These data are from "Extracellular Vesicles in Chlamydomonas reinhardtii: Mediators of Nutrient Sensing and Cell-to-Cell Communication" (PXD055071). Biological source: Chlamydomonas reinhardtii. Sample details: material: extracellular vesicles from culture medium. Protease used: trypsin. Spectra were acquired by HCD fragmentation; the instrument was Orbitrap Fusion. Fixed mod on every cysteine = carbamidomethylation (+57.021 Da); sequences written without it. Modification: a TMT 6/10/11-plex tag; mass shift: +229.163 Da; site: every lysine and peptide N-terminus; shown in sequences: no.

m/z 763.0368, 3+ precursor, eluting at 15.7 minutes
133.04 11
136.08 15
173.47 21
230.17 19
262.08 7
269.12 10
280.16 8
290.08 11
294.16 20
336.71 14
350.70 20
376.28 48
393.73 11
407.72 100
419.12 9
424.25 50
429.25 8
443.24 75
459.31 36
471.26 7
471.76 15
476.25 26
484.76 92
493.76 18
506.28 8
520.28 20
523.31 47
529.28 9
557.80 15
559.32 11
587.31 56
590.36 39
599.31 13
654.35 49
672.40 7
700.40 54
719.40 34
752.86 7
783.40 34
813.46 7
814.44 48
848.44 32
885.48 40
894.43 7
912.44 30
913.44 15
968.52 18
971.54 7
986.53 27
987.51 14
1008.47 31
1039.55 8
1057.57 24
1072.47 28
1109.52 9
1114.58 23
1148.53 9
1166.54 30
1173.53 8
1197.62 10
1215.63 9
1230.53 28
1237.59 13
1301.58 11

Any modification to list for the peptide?
Yes. Present: oxidation on M15.

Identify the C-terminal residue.
K, lysine.

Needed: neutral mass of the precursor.
Using (m/z − 1.00728) × 3, the mass is 2286.089 Da.

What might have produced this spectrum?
{"GHYLNATAGTCEEMM(+15.99)K": "98%"}

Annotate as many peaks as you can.
376.28 is y1+; 523.31 is y2+; 654.35 is y3+; 783.40 is y4+; 912.44 is y5+; 1072.47 is y6+; 1173.53 is y7+; 1230.53 is y8+; 1301.58 is y9+; 424.25 is b2+; 587.31 is b3+; 294.16 is b3++; 700.40 is b4+; 350.70 is b4++; 814.44 is b5+; 407.72 is b5++; 885.48 is b6+; 443.24 is b6++; 986.53 is b7+; 493.76 is b7++; 1057.57 is b8+; 529.28 is b8++; 1114.58 is b9+; 557.80 is b9++; 1215.63 is b10+; 752.86 is b12++; 459.31 is y2-CH4SO+; 506.28 is y2-NH3+; 590.36 is y3-CH4SO+; 719.40 is y4-CH4SO+; 848.44 is y5-CH4SO+; 894.43 is y5-H2O+; 1008.47 is y6-CH4SO+; 1109.52 is y7-CH4SO+; 1166.54 is y8-CH4SO+; 968.52 is b7-H2O+; 484.76 is b7-H2O++; 1039.55 is b8-H2O+; 520.28 is b8-H2O++; 1197.62 is b10-H2O+; 599.31 is b10-H2O++; 559.32 is a3+; 672.40 is a4+; 262.08 is int(TC); 290.08 is int(CE); 419.12 is int(CEE); 133.04 is immonium C(cam); 136.08 is immonium Y; 230.17 is whole tag